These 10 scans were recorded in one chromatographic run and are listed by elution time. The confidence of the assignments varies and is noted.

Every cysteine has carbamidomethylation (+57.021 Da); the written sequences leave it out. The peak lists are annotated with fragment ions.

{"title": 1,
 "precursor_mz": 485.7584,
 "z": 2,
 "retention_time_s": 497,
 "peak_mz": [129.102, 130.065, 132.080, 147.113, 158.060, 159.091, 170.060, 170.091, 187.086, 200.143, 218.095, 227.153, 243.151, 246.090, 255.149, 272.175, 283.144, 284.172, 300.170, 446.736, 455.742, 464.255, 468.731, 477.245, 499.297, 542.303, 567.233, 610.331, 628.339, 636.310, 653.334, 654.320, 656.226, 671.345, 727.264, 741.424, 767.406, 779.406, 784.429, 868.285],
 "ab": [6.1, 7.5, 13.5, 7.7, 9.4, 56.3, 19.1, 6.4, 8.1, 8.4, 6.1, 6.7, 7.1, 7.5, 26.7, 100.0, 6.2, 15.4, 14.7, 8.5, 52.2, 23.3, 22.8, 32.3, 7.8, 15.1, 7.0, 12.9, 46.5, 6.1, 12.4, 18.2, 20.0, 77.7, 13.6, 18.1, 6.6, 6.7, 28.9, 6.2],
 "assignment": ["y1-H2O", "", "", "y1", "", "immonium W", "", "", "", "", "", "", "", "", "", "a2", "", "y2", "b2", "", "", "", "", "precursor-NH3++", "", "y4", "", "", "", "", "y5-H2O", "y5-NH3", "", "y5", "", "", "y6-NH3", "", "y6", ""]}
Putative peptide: WIESK(+43.01)HK
Assignment confidence: 0.90
Molecular formula: C44H67N13O12

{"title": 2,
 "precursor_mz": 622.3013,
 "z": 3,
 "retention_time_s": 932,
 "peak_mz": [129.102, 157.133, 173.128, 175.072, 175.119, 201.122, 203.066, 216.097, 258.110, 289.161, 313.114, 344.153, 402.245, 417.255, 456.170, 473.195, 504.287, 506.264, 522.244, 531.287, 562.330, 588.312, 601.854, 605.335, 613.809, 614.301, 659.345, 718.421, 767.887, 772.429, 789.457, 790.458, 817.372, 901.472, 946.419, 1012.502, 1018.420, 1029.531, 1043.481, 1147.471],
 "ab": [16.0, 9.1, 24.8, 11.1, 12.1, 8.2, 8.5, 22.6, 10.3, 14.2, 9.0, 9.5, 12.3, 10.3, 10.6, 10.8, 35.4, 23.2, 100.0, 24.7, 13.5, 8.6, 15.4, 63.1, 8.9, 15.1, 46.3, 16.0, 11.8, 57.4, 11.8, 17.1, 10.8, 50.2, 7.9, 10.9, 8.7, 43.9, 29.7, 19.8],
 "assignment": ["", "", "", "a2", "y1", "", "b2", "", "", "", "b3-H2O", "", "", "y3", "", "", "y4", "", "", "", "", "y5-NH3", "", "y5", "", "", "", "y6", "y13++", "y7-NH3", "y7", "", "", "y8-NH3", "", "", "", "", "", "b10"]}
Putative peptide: DSQEEEKTEALTSAK(+43.01)R
Assignment confidence: 0.90
Molecular formula: C74H125N23O33

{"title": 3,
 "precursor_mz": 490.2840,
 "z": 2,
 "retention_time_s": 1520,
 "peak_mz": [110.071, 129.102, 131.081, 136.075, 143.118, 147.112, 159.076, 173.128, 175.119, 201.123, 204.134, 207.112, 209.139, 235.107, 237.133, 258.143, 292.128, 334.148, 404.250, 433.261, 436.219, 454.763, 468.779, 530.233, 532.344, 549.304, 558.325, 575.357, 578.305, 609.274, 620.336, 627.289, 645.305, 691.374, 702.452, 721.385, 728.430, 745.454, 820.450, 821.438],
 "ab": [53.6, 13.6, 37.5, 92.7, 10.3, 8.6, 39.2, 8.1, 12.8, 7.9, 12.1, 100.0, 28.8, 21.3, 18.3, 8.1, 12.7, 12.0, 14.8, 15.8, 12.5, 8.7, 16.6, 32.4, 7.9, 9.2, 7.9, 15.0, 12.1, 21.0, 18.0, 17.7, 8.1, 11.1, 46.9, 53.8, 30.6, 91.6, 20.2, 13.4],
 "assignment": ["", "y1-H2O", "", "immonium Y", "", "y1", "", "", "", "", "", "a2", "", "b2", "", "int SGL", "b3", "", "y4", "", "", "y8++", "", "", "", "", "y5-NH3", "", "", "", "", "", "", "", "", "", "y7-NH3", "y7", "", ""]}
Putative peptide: AYGLK(+43.01)SGLK
Assignment confidence: 0.90
Molecular formula: C44H74N12O13

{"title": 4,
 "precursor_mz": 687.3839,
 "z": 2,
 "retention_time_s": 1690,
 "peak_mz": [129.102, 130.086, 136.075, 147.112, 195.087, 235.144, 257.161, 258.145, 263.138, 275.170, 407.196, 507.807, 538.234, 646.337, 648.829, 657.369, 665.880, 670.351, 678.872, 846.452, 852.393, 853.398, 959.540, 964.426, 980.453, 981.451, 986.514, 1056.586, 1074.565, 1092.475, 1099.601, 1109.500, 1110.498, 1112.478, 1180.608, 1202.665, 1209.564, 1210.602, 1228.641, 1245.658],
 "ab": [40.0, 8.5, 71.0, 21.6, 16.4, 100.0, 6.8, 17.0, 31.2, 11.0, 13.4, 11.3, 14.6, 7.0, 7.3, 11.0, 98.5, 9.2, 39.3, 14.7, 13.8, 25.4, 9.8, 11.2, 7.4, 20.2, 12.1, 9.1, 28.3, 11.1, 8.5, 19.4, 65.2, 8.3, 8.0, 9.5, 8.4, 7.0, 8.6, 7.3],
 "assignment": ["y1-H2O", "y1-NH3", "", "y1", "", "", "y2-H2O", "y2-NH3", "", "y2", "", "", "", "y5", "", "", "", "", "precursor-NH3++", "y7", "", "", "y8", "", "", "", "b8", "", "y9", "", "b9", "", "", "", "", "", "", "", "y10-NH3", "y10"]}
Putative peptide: KK(+43.01)DLSLEEIQK
Assignment confidence: 0.70
Not ruled out: K(+43.01)KDLSLEEIQK [0.20]

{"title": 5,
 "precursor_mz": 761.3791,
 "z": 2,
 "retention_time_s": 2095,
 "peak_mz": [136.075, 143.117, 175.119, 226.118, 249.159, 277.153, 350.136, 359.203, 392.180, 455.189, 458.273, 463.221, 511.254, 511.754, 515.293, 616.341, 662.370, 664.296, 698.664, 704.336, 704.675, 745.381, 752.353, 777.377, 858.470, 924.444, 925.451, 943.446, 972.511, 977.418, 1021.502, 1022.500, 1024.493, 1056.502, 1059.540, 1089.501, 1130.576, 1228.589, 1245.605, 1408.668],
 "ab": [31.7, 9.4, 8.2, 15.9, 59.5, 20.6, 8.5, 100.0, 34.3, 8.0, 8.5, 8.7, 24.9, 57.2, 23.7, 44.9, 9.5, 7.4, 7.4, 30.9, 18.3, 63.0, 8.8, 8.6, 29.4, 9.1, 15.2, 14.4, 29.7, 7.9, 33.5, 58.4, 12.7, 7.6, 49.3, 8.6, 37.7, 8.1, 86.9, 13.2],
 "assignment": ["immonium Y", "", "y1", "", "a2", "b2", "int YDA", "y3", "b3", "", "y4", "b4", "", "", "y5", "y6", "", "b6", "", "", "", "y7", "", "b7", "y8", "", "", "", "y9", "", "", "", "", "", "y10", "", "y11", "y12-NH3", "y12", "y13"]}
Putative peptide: IYDASNLETGVPSR
Assignment confidence: 0.99
Molecular formula: C65H104N18O24

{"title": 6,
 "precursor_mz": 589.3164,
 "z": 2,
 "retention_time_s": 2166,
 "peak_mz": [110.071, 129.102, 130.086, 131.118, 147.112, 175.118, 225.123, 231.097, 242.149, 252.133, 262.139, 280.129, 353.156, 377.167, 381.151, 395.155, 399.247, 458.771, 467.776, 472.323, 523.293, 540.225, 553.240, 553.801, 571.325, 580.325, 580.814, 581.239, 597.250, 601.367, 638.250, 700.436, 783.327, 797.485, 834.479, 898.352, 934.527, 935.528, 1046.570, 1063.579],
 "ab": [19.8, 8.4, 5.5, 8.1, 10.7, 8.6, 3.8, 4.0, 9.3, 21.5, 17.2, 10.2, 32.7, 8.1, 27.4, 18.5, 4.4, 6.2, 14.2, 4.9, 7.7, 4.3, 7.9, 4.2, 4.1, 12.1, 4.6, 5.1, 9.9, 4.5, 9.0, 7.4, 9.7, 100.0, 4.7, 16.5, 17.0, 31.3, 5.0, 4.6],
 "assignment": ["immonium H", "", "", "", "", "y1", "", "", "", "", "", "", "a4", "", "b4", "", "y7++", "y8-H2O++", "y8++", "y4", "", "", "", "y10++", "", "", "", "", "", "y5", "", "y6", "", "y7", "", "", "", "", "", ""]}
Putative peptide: AGDHPVELLAR
Assignment confidence: 0.99
Molecular formula: C51H84N16O16

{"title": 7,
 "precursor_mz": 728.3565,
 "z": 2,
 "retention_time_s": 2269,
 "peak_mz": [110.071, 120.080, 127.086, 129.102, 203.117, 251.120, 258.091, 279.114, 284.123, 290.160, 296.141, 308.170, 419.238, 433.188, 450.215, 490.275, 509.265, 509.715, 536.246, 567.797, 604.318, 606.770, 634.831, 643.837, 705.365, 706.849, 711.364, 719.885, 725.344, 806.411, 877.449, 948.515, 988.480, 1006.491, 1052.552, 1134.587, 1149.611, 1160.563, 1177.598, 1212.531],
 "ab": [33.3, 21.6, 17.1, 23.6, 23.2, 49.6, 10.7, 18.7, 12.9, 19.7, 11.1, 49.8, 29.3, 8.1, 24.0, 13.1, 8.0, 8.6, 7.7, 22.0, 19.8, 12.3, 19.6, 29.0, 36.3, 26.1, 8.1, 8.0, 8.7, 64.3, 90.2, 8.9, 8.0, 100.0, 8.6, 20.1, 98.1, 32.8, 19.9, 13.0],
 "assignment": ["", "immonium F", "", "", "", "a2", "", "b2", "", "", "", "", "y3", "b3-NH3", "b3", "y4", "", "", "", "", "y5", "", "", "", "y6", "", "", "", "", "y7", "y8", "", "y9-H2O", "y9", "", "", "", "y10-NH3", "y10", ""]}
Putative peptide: FMK(+43.01)EATTNAPFR
Assignment confidence: 0.90
Molecular formula: C64H98N18O19S

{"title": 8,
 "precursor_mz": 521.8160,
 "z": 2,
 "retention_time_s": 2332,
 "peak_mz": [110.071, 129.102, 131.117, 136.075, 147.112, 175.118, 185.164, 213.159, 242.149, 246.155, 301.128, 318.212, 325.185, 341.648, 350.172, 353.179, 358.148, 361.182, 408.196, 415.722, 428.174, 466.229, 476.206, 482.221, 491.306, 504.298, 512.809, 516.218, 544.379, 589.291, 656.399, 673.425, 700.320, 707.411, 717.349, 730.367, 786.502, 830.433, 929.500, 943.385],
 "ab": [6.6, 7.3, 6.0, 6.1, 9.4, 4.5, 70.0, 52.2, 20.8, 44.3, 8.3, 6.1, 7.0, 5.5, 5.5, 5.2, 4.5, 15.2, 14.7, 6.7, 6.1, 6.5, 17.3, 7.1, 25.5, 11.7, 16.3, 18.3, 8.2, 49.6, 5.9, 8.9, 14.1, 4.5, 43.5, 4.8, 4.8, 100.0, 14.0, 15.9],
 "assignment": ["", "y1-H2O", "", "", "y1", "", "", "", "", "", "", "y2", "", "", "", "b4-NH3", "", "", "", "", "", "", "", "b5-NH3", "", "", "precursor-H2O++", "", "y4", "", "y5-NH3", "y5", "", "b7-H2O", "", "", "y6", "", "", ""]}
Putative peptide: QGALELIK(+43.01)K
Assignment confidence: 0.40
Not ruled out: something unlisted [0.60]

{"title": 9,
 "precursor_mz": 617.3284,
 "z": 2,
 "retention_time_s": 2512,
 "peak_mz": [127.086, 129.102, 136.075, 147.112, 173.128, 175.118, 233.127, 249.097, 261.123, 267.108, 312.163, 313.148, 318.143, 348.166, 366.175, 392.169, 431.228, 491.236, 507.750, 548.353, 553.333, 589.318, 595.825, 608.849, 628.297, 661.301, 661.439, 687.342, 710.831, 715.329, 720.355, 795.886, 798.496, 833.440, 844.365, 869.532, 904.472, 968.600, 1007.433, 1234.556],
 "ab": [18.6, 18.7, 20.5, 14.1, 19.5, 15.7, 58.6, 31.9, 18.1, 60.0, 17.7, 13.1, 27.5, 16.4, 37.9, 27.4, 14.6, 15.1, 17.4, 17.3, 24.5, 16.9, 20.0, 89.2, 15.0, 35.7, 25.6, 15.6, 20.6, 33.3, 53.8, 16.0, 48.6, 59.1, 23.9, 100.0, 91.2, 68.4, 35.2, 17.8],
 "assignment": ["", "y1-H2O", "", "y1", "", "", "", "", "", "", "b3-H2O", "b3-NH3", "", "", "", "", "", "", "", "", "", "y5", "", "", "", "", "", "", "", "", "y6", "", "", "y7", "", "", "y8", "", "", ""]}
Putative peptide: GTK(+43.01)ALMDEVVK
Assignment confidence: 0.90
Molecular formula: C52H92N14O18S

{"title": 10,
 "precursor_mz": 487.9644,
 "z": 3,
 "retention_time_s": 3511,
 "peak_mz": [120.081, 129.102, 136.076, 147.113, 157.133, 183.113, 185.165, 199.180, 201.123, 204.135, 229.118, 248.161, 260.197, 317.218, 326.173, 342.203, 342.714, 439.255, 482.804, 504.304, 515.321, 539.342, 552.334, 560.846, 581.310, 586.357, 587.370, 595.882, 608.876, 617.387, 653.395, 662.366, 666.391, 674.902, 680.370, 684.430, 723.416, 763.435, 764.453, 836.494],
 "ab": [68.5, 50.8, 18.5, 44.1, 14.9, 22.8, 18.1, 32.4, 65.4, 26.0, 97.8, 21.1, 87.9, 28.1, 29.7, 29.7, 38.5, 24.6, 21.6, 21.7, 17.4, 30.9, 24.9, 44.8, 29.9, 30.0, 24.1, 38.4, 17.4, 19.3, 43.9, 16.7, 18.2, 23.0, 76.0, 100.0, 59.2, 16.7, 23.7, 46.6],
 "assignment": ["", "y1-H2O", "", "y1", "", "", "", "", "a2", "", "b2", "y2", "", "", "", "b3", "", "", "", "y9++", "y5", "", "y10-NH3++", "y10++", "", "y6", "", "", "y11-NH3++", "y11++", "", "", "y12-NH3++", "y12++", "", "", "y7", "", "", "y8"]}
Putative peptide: LDILK(+43.01)IHAGPITK
Assignment confidence: 0.90
Molecular formula: C67H116N18O18

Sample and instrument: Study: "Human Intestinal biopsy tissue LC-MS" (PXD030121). organism=Homo sapiens. Conditions of this sample: material: colon biopsy tissue; clinical group: severe ulcerative colitis; treatment: none (no infliximab history). The peptides result from digestion with trypsin. Instrument = Orbitrap Exploris 480; fragmentation = HCD.